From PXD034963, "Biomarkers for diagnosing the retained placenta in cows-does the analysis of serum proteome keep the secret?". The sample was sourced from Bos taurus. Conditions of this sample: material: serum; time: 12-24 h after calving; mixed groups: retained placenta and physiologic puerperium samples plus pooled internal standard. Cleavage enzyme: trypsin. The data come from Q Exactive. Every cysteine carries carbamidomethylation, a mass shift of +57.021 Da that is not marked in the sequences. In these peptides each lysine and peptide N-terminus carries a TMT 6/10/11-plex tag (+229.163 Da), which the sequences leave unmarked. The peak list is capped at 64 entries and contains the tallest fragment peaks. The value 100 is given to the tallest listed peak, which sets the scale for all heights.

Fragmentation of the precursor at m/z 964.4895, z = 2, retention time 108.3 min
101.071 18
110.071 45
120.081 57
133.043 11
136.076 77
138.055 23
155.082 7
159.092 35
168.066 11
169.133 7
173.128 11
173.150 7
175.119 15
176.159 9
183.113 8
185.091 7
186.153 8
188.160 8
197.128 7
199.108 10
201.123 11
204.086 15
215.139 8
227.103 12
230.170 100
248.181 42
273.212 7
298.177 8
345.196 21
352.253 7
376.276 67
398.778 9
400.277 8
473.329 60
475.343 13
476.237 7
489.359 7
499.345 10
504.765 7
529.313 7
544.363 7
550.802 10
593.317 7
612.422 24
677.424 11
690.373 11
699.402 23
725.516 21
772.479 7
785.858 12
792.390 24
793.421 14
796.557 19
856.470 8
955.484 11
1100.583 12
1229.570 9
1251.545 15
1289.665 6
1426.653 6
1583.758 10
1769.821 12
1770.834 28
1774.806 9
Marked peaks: 101.071 (imm Q), 120.081 (imm F), 136.076 (imm Y), 230.170 (whole tag), 345.196 (b1), 376.276 (y1), 476.237 (b2), 489.359 (y2), 593.317 (y8-NH3++), 677.424 (y4), 792.390 (y11++), 955.484 (p-H2O++), 1251.545 (b8), 1289.665 (y9), 1583.758 (y11)
Ranked matches:
  DMYSFLQDMGLK plus a sodium ion in place of a proton (+21.982 Da), site not determined	very likely
Measured neutral mass: 1926.964 Da